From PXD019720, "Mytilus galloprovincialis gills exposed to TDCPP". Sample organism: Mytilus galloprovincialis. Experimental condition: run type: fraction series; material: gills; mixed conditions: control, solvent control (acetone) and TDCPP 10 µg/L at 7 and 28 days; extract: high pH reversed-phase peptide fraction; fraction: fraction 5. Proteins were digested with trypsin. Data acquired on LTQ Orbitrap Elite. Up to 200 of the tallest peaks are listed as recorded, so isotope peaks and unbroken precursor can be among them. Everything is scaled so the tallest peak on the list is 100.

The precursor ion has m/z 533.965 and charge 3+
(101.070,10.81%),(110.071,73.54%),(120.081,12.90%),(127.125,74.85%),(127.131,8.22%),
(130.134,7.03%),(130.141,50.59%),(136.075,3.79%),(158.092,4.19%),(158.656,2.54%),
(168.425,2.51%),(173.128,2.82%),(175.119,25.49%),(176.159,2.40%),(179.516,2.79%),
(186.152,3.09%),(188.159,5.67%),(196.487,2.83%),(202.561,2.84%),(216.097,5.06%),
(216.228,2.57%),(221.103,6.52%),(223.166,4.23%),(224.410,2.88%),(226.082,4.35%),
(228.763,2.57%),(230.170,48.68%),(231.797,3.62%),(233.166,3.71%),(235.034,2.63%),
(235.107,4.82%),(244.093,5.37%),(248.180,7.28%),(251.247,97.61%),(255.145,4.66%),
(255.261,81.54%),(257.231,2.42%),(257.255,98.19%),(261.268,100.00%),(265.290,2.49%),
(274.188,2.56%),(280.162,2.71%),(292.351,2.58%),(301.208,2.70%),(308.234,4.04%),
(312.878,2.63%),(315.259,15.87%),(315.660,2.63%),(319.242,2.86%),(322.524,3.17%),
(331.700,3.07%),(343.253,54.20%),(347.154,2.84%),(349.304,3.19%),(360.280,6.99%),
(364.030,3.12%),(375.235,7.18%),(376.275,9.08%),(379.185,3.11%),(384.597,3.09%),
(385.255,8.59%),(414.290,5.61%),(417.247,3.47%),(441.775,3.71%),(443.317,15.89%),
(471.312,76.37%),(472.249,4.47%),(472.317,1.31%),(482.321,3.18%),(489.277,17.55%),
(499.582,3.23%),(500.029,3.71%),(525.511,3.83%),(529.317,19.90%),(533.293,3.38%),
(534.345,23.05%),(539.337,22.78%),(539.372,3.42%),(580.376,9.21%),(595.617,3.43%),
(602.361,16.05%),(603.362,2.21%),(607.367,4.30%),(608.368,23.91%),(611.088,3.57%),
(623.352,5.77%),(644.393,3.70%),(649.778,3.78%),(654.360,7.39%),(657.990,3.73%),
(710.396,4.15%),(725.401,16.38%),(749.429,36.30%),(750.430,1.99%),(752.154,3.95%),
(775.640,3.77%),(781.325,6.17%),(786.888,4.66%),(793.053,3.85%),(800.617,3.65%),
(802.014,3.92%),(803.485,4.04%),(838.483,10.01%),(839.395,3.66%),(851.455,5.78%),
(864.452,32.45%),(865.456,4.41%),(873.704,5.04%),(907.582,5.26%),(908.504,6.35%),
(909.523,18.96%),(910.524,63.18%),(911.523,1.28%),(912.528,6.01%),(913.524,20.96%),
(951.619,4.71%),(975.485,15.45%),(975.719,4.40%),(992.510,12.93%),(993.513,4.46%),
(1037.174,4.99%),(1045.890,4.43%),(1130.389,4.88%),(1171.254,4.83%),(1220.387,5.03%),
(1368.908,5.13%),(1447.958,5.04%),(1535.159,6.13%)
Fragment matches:
y1 +R: 175.119
y2 +V: 274.188
y3 +T: 375.235
y4 +N: 489.277
y5 +I: 602.361
y6 +F: 749.429
y7 +D: 864.452
y8 +Q: 992.510
b1 +(tmt)-L: 343.253
b2 +Q: 471.312
b3 +H: 608.368
b5 +QD: 851.455
y1-NH3: 158.092
y4-NH3: 472.249
y8-NH3: 975.485
a1: 315.259
a2: 443.317
a3: 580.376
imm. Q: 101.070
imm. H: 110.071
imm. F: 120.081
tag ion: 230.170
tag reporter: 127.125
tag reporter: 127.131
tag reporter: 130.134
tag reporter: 130.141
b2 iso1: 472.317
y5 iso1: 603.362
y6 iso1: 750.430
y7 iso1: 865.456
y8 iso1: 993.513
Assignment: (tmt)-LQHQDFINTVR
Chance of being right: 99%
Modified residues: a TMT 6/10/11-plex tag on the N-terminus | Theoretical neutral mass: 1598.8732 Da | Bond coverage: 10 of 10 | Neutral mass: 1598.873 Da | Residues whose order the peaks leave open: none